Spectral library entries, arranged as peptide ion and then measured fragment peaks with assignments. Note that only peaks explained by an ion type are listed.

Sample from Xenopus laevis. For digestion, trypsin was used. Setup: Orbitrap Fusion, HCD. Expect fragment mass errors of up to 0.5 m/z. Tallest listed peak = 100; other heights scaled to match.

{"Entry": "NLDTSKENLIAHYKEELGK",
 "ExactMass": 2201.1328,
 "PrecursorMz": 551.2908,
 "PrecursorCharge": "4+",
 "mass": [129.1, 147.0, 200.1, 204.0, 228.1, 537.4, 620.6, 659.0, 697.0, 772.3, 788.3, 866.4, 880.1, 1003.4],
 "intensity": [96, 42, 100, 22, 24, 32, 39, 71, 29, 23, 17, 29, 20, 16],
 "ion": ["y1-H2O", "y1", "a2", "y2", "b2", "y9++ or b14-H2O+++", "y16+++", "y17+++", "y18+++", "y13++", "b7", "y7", "y15++", "y8"]}
Confidence in the match: firm

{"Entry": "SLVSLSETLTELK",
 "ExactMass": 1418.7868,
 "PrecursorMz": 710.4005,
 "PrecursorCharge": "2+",
 "mass": [129.1, 147.1, 173.0, 201.0, 300.1, 369.1, 490.2, 833.4, 920.4, 921.4, 1033.4, 1034.4, 1120.5, 1121.5, 1219.5],
 "intensity": [18, 18, 76, 100, 15, 12, 12, 16, 50, 34, 27, 16, 56, 34, 18],
 "ion": ["y1-H2O", "y1", "a2", "b2", "b3", "b4-H2O", "y4", "y7", "y8", "y8 isotope", "y9", "y9 isotope", "y10", "y10 isotope", "y11"]}
Confidence in the match: firm

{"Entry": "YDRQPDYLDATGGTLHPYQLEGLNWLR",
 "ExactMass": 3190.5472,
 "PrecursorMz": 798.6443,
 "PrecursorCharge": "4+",
 "mass": [136.1, 175.2, 388.2, 583.6, 588.2, 695.0, 758.3, 775.3, 776.3, 887.4, 899.3, 927.5, 938.3, 978.0, 1000.6, 1013.8, 1071.3, 1128.6, 1388.6, 1389.6],
 "intensity": [92, 23, 24, 22, 20, 23, 39, 63, 32, 26, 29, 60, 56, 56, 21, 43, 80, 21, 100, 82],
 "ion": ["imm. Y", "y1", "b6++", "b9++", "y4", "y11++", "y6", "b6", "b6 isotope", "y7", "y15++", "y16++", "b7", "y17++", "y8", "y18++", "y19++", "y9", "y11", "y11 isotope"]}
Confidence in the match: firm

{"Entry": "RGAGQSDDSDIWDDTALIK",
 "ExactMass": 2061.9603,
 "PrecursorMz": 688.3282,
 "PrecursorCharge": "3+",
 "mass": [129.0, 147.0, 158.9, 214.1, 260.1, 470.2, 702.4, 775.4, 776.4, 788.5, 961.4, 962.4, 989.3, 990.3, 1102.5],
 "intensity": [73, 33, 37, 17, 15, 20, 16, 43, 18, 19, 48, 30, 100, 71, 31],
 "ion": ["a1 or y1-H2O", "y1", "imm. W", "b2", "y2", "b5", "b13++", "y7", "y7 isotope", "y14-H2O++", "y8", "y8 isotope", "b10", "b10 isotope", "b11"]}
Confidence in the match: firm